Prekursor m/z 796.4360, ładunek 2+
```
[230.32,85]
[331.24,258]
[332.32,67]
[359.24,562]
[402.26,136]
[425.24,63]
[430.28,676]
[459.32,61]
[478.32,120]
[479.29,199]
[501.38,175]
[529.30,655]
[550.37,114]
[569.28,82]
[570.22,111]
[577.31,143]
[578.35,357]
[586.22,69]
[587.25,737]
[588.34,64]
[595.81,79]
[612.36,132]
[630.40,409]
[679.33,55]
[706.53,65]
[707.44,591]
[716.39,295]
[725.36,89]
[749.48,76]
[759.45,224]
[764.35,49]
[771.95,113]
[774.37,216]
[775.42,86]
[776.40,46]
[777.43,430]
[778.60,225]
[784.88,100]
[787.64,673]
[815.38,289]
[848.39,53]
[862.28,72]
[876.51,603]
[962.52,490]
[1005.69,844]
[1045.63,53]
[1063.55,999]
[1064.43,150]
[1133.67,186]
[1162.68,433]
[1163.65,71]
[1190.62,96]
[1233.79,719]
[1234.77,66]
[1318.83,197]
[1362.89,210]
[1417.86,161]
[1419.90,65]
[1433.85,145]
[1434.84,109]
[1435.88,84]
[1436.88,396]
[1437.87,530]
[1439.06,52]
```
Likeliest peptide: (+229.16)-EAVTFVEQGQVR (0.99)
Precursor mass error: +0.4 ppm; Explained intensity: 72%; Bond coverage: 11 of 11; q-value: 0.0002; From protein: U3 small nucleolar ribonucleoprotein IMP3 (PAPYR_6780, A0ABQ8UEH6); Measured neutral mass: 1590.857 Da; Order not shown by the fragments: none
Assigned peaks: 459.32 (y4), 587.25 (y5), 716.39 (y6), 815.38 (y7), 962.52 (y8), 1063.55 (y9), 1162.68 (y10), 1233.79 (y11), 359.24 (b1), 430.28 (b2), 529.30 (b3), 630.40 (b4), 777.43 (b5), 876.51 (b6), 1005.69 (b7), 1133.67 (b8), 1190.62 (b9), 1318.83 (b10), 1417.86 (b11), 569.28 (y5-H2O), 570.22 (y5-NH3), 1045.63 (y9-H2O), 612.36 (b4-H2O), 759.45 (b5-H2O), 331.24 (a1), 501.38 (a3), 749.48 (a5), 402.26 (y3 or a2), 787.64 (p-H2O^2+), 588.34 (y5 13C), 778.60 (b5 13C), 1064.43 (y9 13C), 1163.65 (y10 13C), 1234.77 (y11 13C)

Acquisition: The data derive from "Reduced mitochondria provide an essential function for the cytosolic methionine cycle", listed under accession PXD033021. Species: Paratrimastix pyriformis. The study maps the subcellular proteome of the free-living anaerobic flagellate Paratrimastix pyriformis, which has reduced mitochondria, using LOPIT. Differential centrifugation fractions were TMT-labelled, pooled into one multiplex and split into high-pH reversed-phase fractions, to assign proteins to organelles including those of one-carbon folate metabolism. Recorded for this sample: material: cells; tmt channels: differential centrifugation subcellular fractions (LOPIT). The protease used was trypsin. Spectra were acquired by CID fragmentation; the instrument was Orbitrap Fusion. The fragment scans are low resolution (about ±0.5 m/z).